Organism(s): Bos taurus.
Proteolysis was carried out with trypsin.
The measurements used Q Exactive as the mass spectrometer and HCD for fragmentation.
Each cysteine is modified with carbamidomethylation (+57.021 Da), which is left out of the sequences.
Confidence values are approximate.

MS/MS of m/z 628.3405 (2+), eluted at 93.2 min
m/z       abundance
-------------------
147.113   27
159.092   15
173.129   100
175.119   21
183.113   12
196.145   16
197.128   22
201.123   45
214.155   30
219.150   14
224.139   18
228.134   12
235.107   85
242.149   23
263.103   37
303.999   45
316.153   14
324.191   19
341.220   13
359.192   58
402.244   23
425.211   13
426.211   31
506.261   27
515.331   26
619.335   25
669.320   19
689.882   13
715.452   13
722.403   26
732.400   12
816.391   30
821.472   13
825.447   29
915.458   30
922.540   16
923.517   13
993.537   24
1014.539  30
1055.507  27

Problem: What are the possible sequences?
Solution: QLVVFYFPDK (very strong, 99%)

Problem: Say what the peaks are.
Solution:
  147.113 y1
  214.155 a2
  224.139 b2-H2O
  242.149 b2
  324.191 b3-NH3
  341.220 b3
  359.192 y3
  506.261 y4
  619.335 precursor-H2O++
  669.320 y5
  732.400 b6-H2O
  816.391 y6
  915.458 y7
  1014.539 y8

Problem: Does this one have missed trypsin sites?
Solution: No site was missed.